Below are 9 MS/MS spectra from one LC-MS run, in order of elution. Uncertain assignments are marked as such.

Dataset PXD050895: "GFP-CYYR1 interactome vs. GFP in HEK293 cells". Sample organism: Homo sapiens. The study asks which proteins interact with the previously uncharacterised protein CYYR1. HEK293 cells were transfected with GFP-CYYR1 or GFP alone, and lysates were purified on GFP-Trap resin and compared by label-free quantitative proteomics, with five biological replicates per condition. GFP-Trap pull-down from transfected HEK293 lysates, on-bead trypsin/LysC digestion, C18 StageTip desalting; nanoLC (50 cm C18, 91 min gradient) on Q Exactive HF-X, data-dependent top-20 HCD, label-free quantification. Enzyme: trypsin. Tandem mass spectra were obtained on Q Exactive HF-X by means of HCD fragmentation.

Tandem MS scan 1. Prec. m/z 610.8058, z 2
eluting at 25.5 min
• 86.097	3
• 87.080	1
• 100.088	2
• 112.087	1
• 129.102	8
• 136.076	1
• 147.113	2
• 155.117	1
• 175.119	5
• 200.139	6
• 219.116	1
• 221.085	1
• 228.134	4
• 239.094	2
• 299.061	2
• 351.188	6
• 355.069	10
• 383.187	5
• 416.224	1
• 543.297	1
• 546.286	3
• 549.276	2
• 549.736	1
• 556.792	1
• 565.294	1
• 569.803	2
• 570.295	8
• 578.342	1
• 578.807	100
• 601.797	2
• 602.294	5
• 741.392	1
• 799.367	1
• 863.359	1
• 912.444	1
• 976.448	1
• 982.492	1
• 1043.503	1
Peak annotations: y1 175.119, y6^2+ 383.187, b2 228.134, b6 741.392, y4-CH4SO 416.224, y6-CH4SO^2+ 351.188, y7-NH3 863.359, y8-NH3 976.448, b9-CH4SO 982.492, a2 200.139, p-CH4SO^2+ 578.807, p-H2O^2+ 601.797, p-NH3^2+ 602.294, imm. L/I 86.097, imm. R-NH3 112.087
Rank 1: NLIDRETGM[+15.9949]R
Reliability: probable
Could also be: nothing close

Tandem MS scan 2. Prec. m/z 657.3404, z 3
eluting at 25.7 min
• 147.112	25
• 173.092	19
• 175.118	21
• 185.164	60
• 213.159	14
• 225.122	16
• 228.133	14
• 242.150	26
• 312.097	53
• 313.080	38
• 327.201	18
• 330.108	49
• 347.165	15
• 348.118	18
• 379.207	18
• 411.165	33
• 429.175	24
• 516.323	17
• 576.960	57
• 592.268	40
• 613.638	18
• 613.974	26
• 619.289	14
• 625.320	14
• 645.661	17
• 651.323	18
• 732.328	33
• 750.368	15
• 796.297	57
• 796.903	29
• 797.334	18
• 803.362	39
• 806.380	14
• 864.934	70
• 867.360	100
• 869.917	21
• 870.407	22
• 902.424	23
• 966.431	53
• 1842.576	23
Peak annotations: y1 147.112, y4 516.323, y14^2+ 864.934, y14^3+ 576.960, b2 242.150, b3 379.207, b2-NH3 225.122
Rank 1: LQHFQELGEEKDNRVK
Reliability: probable
Could also be: nothing close

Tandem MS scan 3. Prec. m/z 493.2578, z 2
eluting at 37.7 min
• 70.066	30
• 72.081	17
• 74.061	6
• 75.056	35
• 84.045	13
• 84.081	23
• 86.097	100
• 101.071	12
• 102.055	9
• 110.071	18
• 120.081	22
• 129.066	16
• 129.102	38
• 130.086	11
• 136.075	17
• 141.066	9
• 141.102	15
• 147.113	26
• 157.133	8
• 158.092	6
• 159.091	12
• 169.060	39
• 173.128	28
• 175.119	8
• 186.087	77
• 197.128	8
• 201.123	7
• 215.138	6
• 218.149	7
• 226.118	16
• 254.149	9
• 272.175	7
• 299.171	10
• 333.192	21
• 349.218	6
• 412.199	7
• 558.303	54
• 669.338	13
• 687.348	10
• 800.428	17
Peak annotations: y1 147.113, y2 333.192, y4 558.303, y5 687.348, y6 800.428, b2 186.087, b3 299.171, y1-H2O 129.102, y1-NH3 130.086, y5-H2O 669.338, b2-NH3 169.060, a2 158.092, internal-PQ 226.118, internal-PQW 412.199, imm. P 70.066, imm. E-H2O 84.045, imm. K-NH3 84.081, imm. L/I 86.097, imm. Q 101.071, imm. E 102.055, imm. W 159.091
Rank 1: GQLEPQWK
Reliability: secure
Could also be: nothing close

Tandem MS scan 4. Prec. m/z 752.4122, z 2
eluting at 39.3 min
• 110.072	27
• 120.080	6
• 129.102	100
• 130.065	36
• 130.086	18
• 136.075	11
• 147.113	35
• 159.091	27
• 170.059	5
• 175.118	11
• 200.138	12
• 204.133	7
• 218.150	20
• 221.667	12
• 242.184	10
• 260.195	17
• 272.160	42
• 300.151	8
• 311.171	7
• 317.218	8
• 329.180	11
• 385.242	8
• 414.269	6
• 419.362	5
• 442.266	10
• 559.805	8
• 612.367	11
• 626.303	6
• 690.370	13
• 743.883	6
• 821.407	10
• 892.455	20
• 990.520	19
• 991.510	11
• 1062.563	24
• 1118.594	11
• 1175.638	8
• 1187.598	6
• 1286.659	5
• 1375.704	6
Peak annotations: y1 147.113, y2 218.150, y3 317.218, y8 690.370, y9 821.407, y10 892.455, y12 1062.563, y13 1175.638, y15 1375.704, b2 200.138, b3 329.180, b4 442.266, b6 612.367, b13 1187.598, b14 1286.659, y1-H2O 129.102, y1-NH3 130.086, b3-H2O 311.171, a4 414.269, p-NH3^2+ 743.883, internal-TAV 272.160
Rank 1: KAEIGIAMGSGTAVAK
Reliability: secure
Could also be: nothing close

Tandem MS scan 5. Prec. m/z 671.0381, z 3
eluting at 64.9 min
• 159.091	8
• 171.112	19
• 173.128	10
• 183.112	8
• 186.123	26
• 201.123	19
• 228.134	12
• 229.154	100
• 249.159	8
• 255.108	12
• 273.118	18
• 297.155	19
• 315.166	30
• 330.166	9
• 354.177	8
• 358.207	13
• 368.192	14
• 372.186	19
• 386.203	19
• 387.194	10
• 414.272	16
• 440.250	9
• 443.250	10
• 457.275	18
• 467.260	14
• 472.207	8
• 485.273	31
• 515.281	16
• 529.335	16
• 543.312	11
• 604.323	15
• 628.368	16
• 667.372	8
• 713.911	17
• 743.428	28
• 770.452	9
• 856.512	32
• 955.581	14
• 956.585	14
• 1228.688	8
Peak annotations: y3^2+ 173.128, y5 529.335, y13^2+ 713.911, y14^2+ 770.452, b4 472.207, y2-NH3 229.154, y4-H2O 414.272, y9-NH3^2+ 440.250, a2 201.123, internal-NPGV 368.192
Rank 1: LDDQIFLNRNPGVPSVVK
Reliability: uncertain
Could also be: nothing close
Likely co-fragmented peptide: LGGSAVISLEGKPL [z=2] - b2 171.112, b3 228.134, b4 315.166, b5 386.203, b6 485.273, y5 543.312, y7 743.428, y8 856.512, y9 955.581

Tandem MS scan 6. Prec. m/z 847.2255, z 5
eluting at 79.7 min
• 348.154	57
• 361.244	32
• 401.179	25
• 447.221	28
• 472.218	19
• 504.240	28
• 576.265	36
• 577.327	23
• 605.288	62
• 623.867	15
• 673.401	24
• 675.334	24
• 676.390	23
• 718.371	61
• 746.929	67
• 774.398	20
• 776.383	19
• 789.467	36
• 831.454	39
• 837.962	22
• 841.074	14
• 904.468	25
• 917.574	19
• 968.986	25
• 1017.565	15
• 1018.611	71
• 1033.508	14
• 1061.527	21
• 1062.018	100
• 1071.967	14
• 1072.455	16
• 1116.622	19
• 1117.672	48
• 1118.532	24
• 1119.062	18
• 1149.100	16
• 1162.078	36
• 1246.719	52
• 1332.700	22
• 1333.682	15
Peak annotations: y4 447.221, y5 504.240, y6 605.288, y7 718.371, y8 831.454, b3 401.179, b4 472.218
Rank 1: VWDAVSGDELMTLAHKHIVKTVDFTQDSNYLLTGGQDK
Reliability: uncertain
Could also be: nothing close

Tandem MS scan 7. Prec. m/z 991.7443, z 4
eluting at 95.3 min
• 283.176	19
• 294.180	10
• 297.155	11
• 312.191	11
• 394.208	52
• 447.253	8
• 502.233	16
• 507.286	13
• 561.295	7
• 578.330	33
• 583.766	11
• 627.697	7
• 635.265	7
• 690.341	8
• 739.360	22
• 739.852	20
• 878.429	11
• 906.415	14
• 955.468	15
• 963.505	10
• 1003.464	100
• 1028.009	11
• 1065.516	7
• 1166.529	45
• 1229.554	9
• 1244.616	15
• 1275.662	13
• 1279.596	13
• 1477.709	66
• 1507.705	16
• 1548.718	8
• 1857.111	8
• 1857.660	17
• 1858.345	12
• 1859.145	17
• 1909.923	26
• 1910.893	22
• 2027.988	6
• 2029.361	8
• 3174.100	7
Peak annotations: y5 561.295, y6 690.341, y8 906.415, y9 1003.464, y9^2+ 502.233, y11 1279.596, y13 1477.709, y13^2+ 739.360, y14 1548.718, y19^2+ 1028.009, b6 635.265, b11 1166.529, b11^2+ 583.766, b14 1507.705, b18 1909.923, b18^2+ 955.468, internal-PTI-H2O 294.180, internal-PAQ 297.155, internal-PTI 312.191, internal-PPAQ 394.208, internal-PPAQL 507.286, internal-PPAQLA 578.330
Rank 1: AAVDDYPLPSHLDLPSFAPPAQLAPTIYPSEEGVTER
Reliability: probable
Could also be: nothing close

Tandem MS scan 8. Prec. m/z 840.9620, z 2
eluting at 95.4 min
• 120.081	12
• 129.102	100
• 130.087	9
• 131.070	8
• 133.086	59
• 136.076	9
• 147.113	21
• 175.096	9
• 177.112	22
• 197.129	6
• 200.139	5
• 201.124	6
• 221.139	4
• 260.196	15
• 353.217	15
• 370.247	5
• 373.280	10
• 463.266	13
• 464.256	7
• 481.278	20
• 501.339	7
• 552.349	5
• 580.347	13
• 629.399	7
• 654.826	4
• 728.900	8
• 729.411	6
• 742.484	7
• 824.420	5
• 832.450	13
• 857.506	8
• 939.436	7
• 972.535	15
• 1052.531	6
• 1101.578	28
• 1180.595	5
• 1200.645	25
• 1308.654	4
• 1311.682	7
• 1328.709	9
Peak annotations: y1 147.113, y2 260.196, y3 373.280, y4 501.339, y5 629.399, y6 742.484, y7 857.506, y8 972.535, y9 1101.578, y10 1200.645, y11 1328.709, y12^2+ 728.900, b3 353.217, b4 481.278, b5 580.347, b7 824.420, b8 939.436, b9 1052.531, b10 1180.595, b11 1308.654, b11^2+ 654.826, y1-H2O 129.102, y1-NH3 130.087, y11-NH3 1311.682, b4-H2O 463.266, b4-NH3 464.256, a2 197.129, a5 552.349, p-NH3^2+ 832.450, internal-IKQ 370.247
Rank 1: [-17.0265]-QIKQVEDDIQQLLK
Reliability: secure
Could also be: nothing close

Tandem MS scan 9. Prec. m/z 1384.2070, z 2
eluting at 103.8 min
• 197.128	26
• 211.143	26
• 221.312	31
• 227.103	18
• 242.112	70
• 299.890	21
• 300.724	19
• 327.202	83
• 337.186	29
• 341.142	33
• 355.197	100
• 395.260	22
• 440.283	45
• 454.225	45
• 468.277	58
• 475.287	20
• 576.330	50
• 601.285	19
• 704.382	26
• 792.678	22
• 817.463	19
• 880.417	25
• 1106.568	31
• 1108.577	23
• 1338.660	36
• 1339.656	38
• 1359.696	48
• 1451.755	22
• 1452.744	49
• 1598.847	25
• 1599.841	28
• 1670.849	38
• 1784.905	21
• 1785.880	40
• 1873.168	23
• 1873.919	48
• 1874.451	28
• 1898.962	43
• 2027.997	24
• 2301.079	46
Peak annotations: y4 475.287, y5 576.330, y6 704.382, y7 817.463, y9 1108.577, y11 1338.660, y12 1451.755, y13 1598.847, y15 1784.905, b3 242.112, b4 355.197, b5 468.277, b4-H2O 337.186, a4 327.202, a5 440.283, y11 isotope 1339.656, y13 isotope 1599.841
Rank 1: SGPLISDAELDAFLTEQYLQTTNIK
Reliability: probable
Could also be: nothing close